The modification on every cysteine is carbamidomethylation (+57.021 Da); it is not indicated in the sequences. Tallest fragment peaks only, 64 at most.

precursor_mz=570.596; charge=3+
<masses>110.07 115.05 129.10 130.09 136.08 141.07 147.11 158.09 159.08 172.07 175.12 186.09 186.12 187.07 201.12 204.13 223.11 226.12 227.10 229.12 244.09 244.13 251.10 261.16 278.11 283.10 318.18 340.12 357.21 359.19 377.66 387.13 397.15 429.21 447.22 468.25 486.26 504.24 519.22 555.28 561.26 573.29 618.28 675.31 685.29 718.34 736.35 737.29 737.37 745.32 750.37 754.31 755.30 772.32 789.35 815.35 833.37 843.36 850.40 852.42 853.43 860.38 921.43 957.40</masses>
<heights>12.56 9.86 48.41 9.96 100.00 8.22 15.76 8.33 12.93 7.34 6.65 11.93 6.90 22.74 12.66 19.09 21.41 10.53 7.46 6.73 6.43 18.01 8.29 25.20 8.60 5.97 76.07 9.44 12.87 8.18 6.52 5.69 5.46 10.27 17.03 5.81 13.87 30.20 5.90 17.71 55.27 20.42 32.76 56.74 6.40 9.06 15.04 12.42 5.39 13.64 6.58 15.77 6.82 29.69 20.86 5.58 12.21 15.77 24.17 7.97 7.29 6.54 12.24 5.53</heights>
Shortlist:
1. KDLESYNANGGGGEGGGK 99%
Theoretical neutral mass: 1708.7653 Da; Intensity explained: 86%; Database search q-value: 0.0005; Cleavage: one end was not made by the enzyme
Peak identities: {"115.05": "GG internal", "129.10": "y1-H2O", "130.09": "y1-NH3", "136.08": "Y immonium", "147.11": "y1", "158.09": "NA-CO internal", "159.08": "GE-CO internal", "172.07": "NG internal", "186.09": "NA internal", "186.12": "y2-H2O", "187.07": "GE internal", "201.12": "DL-CO internal", "204.13": "y2", "223.11": "SY-CO internal", "226.12": "b2-H2O", "227.10": "b2-NH3", "229.12": "DL internal", "244.09": "GGE internal", "244.13": "b2", "251.10": "SY internal", "261.16": "y3", "278.11": "YN internal", "318.18": "y4", "357.21": "b3", "429.21": "y5-H2O", "447.22": "y5", "468.25": "b4-H2O", "486.26": "b4", "504.24": "y6", "555.28": "b5-H2O", "561.26": "y7", "573.29": "b5", "618.28": "y8", "675.31": "y9", "718.34": "b6-H2O", "736.35": "b6", "745.32": "b16-NH3 2+", "772.32": "y10-NH3", "789.35": "y10", "833.37": "b7-NH3", "843.36": "y11-NH3", "850.40": "b7", "860.38": "y11", "921.43": "b8", "957.40": "y12-NH3"}

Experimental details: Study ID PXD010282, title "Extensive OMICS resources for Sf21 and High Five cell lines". Species listed for the study: Spodoptera frugiperda and Trichoplusia ni. Sample conditions: strain: Sf21; material: cells; extract: tryptic peptides, high pH reversed-phase prefractionated; method: MaxQuant Andromeda peak list, HCD FTMS. Proteins were cut into peptides with trypsin. Multiply charged fragments may be listed at their singly charged m/z, since the data were charge-deconvoluted.